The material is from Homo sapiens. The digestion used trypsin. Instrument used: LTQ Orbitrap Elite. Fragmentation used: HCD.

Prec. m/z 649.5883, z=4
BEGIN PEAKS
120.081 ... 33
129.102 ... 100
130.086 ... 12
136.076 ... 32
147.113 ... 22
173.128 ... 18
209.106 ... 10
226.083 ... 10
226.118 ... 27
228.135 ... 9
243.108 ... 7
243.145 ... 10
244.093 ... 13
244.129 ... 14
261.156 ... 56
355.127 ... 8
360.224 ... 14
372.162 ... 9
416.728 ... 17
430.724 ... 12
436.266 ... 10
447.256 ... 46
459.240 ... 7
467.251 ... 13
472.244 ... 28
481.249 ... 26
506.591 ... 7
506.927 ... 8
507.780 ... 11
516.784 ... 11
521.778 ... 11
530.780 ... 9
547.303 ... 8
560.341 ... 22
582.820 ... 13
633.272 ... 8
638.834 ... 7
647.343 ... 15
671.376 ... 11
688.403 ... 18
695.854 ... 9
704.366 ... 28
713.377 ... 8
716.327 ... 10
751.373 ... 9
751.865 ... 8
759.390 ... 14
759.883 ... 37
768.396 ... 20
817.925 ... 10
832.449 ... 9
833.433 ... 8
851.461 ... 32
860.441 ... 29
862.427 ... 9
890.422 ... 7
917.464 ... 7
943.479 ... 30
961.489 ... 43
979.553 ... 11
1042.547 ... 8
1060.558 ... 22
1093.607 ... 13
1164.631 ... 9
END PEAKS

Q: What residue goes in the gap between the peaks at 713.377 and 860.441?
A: The difference is 147.064, which corresponds to phenylalanine (F), residue mass 147.068.

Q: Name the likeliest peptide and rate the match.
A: VKAHYGGFTVQNEANKYQISVNK [confident, 99%]

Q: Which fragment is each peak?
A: 120.08 -> imm. F, 129.10 -> y1-H2O, 130.09 -> y1-NH3, 136.08 -> imm. Y, 147.11 -> y1, 226.08 -> internal NE-H2O, 228.14 -> internal VQ, 243.11 -> internal QN, 243.15 -> y2-H2O, 244.09 -> internal NE, 244.13 -> y2-NH3, 261.16 -> y2, 360.22 -> y3, 430.72 -> b8^2, 436.27 -> b4, 447.26 -> y4, 472.24 -> b9-H2O^2, 481.25 -> b9^2, 521.78 -> b10-H2O^2, 530.78 -> b10^2, 547.30 -> y9^2, 560.34 -> y5, 582.82 -> y10^2, 638.83 -> y11-NH3^2, 647.34 -> y11^2, 671.38 -> y6-NH3, 688.40 -> y6, 695.85 -> y12-NH3^2, 704.37 -> y12^2, 713.38 -> b7, 759.39 -> y13-H2O^2, 759.88 -> y13-NH3^2, 768.40 -> y13^2, 817.93 -> y14^2, 832.45 -> a8, 851.46 -> y7, 860.44 -> b8, 943.48 -> b9-H2O, 961.49 -> b9, 979.55 -> y8, 1042.55 -> b10-H2O, 1060.56 -> b10, 1093.61 -> y9, 1164.63 -> y10

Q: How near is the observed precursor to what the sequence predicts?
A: theoretical_mz=649.5883; error=0.0 ppm.

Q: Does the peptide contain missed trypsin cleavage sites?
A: After K2 and K16; 2 in total.

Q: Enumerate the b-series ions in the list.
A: b4, b7, b8, b9 and b10.

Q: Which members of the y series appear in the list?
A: y1, y2, y3, y4, y5, y6, y7, y8, y9, y10, y11, y12, y13 and y14.